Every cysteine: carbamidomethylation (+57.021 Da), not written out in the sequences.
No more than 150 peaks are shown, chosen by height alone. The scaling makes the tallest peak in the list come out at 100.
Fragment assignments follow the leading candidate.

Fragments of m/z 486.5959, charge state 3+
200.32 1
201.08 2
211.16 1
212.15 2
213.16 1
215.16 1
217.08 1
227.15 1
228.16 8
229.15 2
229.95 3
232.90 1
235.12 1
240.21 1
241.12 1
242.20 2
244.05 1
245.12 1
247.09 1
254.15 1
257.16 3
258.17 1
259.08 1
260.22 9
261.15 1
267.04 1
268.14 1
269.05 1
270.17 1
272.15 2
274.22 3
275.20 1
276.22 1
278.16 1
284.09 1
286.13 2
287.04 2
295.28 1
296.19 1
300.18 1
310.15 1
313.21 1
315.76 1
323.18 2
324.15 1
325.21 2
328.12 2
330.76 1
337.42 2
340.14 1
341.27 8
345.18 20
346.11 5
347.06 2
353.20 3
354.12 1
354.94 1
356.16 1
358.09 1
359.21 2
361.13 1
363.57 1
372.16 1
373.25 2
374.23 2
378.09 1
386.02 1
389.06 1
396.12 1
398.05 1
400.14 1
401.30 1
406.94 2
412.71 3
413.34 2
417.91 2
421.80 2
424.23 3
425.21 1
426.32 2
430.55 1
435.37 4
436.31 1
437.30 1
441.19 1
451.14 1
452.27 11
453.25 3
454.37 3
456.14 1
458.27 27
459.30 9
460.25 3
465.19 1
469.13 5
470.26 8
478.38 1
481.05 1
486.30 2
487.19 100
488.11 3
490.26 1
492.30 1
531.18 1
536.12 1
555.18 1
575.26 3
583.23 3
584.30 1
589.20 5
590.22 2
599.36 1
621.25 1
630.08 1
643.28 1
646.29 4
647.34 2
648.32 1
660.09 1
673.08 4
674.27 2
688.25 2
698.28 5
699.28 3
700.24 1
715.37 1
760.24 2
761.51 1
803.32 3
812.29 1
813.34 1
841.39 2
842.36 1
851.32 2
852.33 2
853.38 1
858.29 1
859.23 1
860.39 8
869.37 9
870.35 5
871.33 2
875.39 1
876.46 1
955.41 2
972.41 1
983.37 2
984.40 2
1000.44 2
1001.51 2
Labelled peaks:
y2 +VR 274.22
y3 +A 345.18
y4 +I 458.27
y5 +M 589.20
y6 +G 646.29
y8 +DN 875.39
b2 +RP 254.15
b3 +V 353.20
b4 +V 452.27
b5 +M 583.23
b6 +D 698.28
b7++ +N 406.94
b8 +G 869.37
b8++ 435.37
b9 +M 1000.44
y2-NH3 257.16
a4 424.23
b3 13C 354.12
b4 13C 453.25
y4 13C 459.30
b5 13C 584.30
y5 13C 590.22
y6 13C 647.34
b6 13C 699.28
b8 13C 870.35
y8 13C 876.46
Peptide matches:
1) RPVVMDNGMIAVR 99%
Monoisotopic mass: 1456.7643 Da
Precursor mass error: +1.1 ppm
Matched intensity: 30%
Bonds covered: 10 of 12
Protein: Lipoamide acyltransferase component of branched-chain alpha-keto acid dehydrogenase complex (bfmBB, P37942)
Residues: 372-384
Stretches of unproven order: R1-P2, V12-R13

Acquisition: Taxonomy: Bacillus subtilis subsp. subtilis NCIB 3610 = ATCC 6051 = DSM 10. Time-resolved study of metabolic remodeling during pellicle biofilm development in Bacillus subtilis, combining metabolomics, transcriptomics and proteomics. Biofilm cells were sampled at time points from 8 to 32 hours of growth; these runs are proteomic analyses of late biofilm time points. Conditions of this sample: strain: NCIB 3610; material: pellicle biofilm cells; time: 28 h. The proteins underwent trypsin digestion. MS/MS fragmentation: HCD. Low-resolution MS/MS; allow 0.5 m/z on fragment masses.